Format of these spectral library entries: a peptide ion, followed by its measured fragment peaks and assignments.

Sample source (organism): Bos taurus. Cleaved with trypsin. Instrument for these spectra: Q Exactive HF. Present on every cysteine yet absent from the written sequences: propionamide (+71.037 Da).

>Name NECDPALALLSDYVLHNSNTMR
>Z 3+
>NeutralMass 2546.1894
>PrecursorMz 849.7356
- 175.120 <46> y1
- 183.150 <22>
- 185.166 <22>
- 197.130 <19>
- 199.072 <27>
- 201.124 <33>
- 215.140 <20>
- 216.099 <45> a2
- 226.083 <28> b2-H2O
- 226.155 <19>
- 228.135 <23>
- 233.166 <18>
- 243.135 <18>
- 244.094 <35> b2
- 244.165 <100>
- 272.172 <43>
- 282.183 <16> internal PAL
- 284.124 <21> internal DPA
- 290.081 <20>
- 303.567 <26>
- 353.218 <19> internal PALA
- 385.246 <20> internal ALLS
- 418.140 <26> b3
- 466.302 <17> internal PALAL
- 468.243 <20>
- 475.241 <31>
- 492.248 <41>
- 493.250 <49>
- 570.313 <16>
- 578.340 <39>
- 588.336 <24>
- 589.343 <29>
- 605.331 <27>
- 606.336 <46>
- 608.280 <20> y5
- 672.348 <26>
- 722.332 <27> y6
- 733.854 <16>
- 769.461 <19>
- 775.393 <16>
- 783.387 <21>
- 831.477 <17>
- 831.918 <36> y14++
- 859.382 <54> y7
- 867.442 <46> y15++
- 923.992 <33> y16++
- 927.935 <19>
- 972.469 <62> y8
- 1008.015 <68> y18++
- 1041.478 <16>
- 1065.530 <24> y19++
- 1068.574 <29>
- 1071.540 <20> y9
- 1093.060 <19>
- 1135.588 <16>
- 1152.569 <22> y20++
- 1153.590 <19>
- 1200.622 <25>
- 1234.607 <29> y10
- 1349.633 <16> y11
- 1436.671 <48> y12
- 1437.656 <28>
- 1549.757 <34> y13
- 1734.840 <22>
$$$$
How sure: 99%

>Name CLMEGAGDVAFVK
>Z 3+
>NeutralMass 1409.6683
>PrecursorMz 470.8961
- 102.055 <34> imm E
- 110.071 <21>
- 120.081 <100> imm F
- 127.050 <14>
- 129.102 <64> y1-H2O
- 130.087 <16> y1-NH3
- 136.075 <28>
- 143.118 <19>
- 147.113 <60> y1
- 160.736 <11>
- 175.086 <42>
- 175.118 <24>
- 185.164 <13>
- 201.123 <21>
- 219.113 <13>
- 222.216 <12>
- 233.163 <13>
- 244.165 <17>
- 246.180 <21> y2
- 283.725 <12>
- 288.134 <17> b2
- 292.183 <12>
- 303.567 <17>
- 318.112 <13> internal MEG
- 322.187 <57>
- 341.218 <12>
- 371.133 <35>
- 437.216 <20>
- 438.213 <18>
- 464.286 <38> y4
- 550.301 <19>
- 563.355 <22> y5
- 678.386 <18> y6
- 701.136 <13>
- 735.400 <20> y7
- 755.667 <14>
- 836.237 <13>
$$$$
How sure: 99%